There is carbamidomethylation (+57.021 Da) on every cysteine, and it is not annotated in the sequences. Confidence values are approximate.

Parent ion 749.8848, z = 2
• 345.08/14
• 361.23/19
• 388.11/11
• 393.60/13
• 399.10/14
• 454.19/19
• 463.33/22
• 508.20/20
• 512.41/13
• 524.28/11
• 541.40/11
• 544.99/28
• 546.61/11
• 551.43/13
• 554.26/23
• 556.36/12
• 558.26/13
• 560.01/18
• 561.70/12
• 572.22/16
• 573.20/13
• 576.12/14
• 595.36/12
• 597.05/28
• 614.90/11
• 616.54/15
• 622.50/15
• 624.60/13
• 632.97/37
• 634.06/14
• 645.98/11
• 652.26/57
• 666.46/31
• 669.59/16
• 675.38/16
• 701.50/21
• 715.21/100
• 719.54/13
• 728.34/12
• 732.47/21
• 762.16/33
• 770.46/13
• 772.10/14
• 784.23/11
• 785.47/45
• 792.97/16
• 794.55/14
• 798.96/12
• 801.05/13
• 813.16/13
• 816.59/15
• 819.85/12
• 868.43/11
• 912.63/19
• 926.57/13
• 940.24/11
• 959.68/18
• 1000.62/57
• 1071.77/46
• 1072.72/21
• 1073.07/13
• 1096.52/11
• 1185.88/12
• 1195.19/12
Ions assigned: y3 361.23, b6 556.36, b7-H2O 666.46, y7 701.50, b10 or y9-NH3 926.57, y10 1000.62, y11 1071.77, y11 iso1 1072.72, y12 1185.88
Match: IAENAGQNGAVIGER (99%)
PTMs: none
Formula: C61H103N21O23
Monoisotopic mass: 1497.7536 Da
Mass error: +1.0 ppm
Bond coverage: 6 of 14
From protein: Chaperonin GroEL 2 (groEL2, Q10WQ4)
Residues: 454-468
Species: Trichodesmium erythraeum
Precursor neutral mass: 1497.755 Da
Stretches of unproven order: I1-E3, Q7-N8, G9-I12, G13-R15

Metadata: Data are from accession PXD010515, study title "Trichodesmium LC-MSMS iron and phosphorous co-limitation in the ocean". The biological material was derived from Trichodesmium erythraeum IMS101. Conditions of this sample: strain: IMS101. Proteolysis: trypsin. Run on Orbitrap Fusion. MS2 resolution: low (0.5 m/z tolerance).